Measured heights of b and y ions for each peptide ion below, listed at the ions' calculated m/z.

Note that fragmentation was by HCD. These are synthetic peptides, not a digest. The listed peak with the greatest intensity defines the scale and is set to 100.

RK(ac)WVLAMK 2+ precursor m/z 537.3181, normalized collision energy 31
147.113 ... 52 y1
278.153 ... 44 y2
306.684 ... 5 b4 2+
327.214 ... 1 b2
349.190 ... 19 y3
363.227 ... 14 b5 2+
398.745 ... 10 b6 2+
462.274 ... 8 y4
612.362 ... 39 b4
725.446 ... 48 b5
796.483 ... 100 b6
927.523 ... 55 b7

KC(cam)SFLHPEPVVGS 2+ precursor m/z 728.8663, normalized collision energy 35
106.050 ... 7 y1
163.071 ... 12 y2
262.140 ... 15 y3
289.133 ... 12 b2
387.192 ... 16 b6 2+
458.261 ... 30 y5
500.239 ... 63 b8 2+
548.766 ... 33 b9 2+
584.803 ... 8 y11 2+
598.300 ... 40 b10 2+
636.317 ... 19 b5
647.834 ... 5 b11 2+
684.356 ... 7 y7
773.376 ... 100 b6
870.429 ... 5 b7
999.472 ... 39 b8
1168.600 ... 11 y11
1195.593 ... 17 b10
1328.630 ... 4 y12

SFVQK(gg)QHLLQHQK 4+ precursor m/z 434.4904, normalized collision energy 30
147.113 ... 28 y1
235.108 ... 78 b2
275.171 ... 22 y2
327.190 ... 6 y5 2+
334.176 ... 5 b3
383.732 ... 13 y6 2+
412.230 ... 36 y3
452.262 ... 18 y7 2+
467.928 ... 4 y10 3+
500.951 ... 36 y11 3+
516.291 ... 11 y8 2+
540.289 ... 25 y4
541.791 ... 5 b8 2+
637.360 ... 100 y9 2+
653.373 ... 58 y5
701.389 ... 41 y10 2+
750.923 ... 6 y11 2+
766.457 ... 26 y6
903.516 ... 18 y7
1031.574 ... 4 y8

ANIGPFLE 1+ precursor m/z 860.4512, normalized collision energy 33
186.087 ... 52 b2
261.145 ... 43 y2
299.171 ... 13 b3
356.193 ... 9 b4
408.213 ... 15 y3
505.266 ... 100 y4
562.287 ... 38 y5
600.314 ... 18 b6
675.371 ... 15 y6
713.398 ... 11 b7

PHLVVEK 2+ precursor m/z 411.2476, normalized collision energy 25
147.113 ... 27 y1
235.119 ... 65 b2
276.155 ... 12 y2
348.203 ... 9 b3
362.721 ... 100 y6 2+
375.224 ... 13 y3
447.271 ... 14 b4
474.292 ... 16 y4
546.340 ... 13 b5
587.376 ... 70 y5
675.382 ... 15 b6
724.435 ... 38 y6

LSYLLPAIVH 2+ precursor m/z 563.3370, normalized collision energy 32
156.077 ... 28 y1
201.123 ... 17 b2
255.145 ... 31 y2
268.663 ... 5 y5 2+
325.205 ... 2 y6 2+
364.187 ... 39 b3
368.229 ... 10 y3
439.266 ... 3 y4
477.271 ... 14 b4
536.319 ... 100 y5
590.355 ... 1 b5
649.403 ... 38 y6
758.445 ... 2 b7
762.487 ... 17 y7
925.551 ... 11 y8
1012.583 ... 9 y9

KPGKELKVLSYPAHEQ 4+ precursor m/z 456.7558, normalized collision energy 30
147.076 ... 6 y1
226.155 ... 3 b2
276.119 ... 2 y2
283.176 ... 2 b3
291.138 ... 60 y5 2+
327.203 ... 1 b6 2+
360.897 ... 1 b10 3+
372.669 ... 1 y6 2+
391.250 ... 5 b7 2+
411.271 ... 2 b4
413.178 ... 26 y3
440.784 ... 4 b8 2+
484.215 ... 20 y4
497.326 ... 7 b9 2+
540.314 ... 1 b5
540.842 ... 33 b10 2+
565.974 ... 2 y15 3+
581.268 ... 100 y5
622.374 ... 11 b11 2+
653.398 ... 4 b6
706.419 ... 2 b13 2+
744.331 ... 2 y6
781.493 ... 2 b7
880.561 ... 2 b8